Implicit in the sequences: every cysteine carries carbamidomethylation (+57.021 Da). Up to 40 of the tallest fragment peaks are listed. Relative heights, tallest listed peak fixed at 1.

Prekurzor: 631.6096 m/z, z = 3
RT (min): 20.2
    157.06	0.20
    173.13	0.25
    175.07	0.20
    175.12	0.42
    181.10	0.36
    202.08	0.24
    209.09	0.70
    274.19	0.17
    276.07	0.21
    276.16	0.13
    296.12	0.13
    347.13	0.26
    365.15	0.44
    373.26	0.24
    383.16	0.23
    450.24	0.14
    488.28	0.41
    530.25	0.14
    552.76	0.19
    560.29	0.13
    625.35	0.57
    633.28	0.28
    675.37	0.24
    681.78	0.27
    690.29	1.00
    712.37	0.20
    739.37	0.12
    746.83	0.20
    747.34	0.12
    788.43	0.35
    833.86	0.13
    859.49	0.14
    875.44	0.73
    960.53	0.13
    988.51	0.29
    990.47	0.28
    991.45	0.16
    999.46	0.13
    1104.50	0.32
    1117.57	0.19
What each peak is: 157.06 = int SS-H2O, 175.07 = int SS, 175.12 = y1, 209.09 = b2-H2O, 274.19 = y2, 276.07 = int DC, 296.12 = b3-H2O, 373.26 = y3, 383.16 = b4-H2O, 488.28 = y4, 552.76 = y9^2, 625.35 = y5, 681.78 = y11-NH3^2, 690.29 = y11^2, 746.83 = y12^2, 833.86 = y14^2, 875.44 = y7, 990.47 = y8, 1104.50 = y9
Putative peptide: EPSSIDCNDSYHDVVR
Match confidence: 0.99
PTMs: only the fixed ones
Precursor mass error: +3.3 ppm
Measured neutral mass: 1891.807 Da

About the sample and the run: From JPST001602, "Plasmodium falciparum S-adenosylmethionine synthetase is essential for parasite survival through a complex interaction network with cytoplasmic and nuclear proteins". Sample details: organism: Plasmodium falciparum; strain: NF54; extract: streptavidin pull-down of biotinylated proteins; method: nanoLC-MS/MS Orbitrap Exploris 480 DDA positive mode. Protease used: trypsin. MS/MS fragmentation: HCD.